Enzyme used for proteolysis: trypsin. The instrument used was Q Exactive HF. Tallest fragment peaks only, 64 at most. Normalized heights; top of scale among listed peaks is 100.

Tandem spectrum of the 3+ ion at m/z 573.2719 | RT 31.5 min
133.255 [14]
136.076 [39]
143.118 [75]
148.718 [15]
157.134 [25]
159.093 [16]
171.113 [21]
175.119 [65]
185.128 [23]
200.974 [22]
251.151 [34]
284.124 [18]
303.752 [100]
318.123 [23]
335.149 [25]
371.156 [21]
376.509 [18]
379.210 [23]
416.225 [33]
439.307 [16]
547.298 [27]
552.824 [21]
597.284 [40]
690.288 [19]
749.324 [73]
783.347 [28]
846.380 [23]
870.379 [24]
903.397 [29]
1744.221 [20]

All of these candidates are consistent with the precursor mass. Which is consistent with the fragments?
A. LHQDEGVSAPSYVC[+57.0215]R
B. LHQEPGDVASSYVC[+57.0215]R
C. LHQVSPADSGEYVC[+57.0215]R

Candidate C, LHQVSPADSGEYVC[+57.0215]R. Tally of matched b and y ions: 5 for A, 5 for B and 7 for C.

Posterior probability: 0.99
Assignments: immonium Y (136.08), y1 (175.12), b2 (251.15), int PAD (284.12), y2-NH3 (318.12), y2 (335.15), int SPAD (371.16), b3 (379.21), b5-H2O (547.30), y4 (597.28), y6 (783.35), y7 (870.38)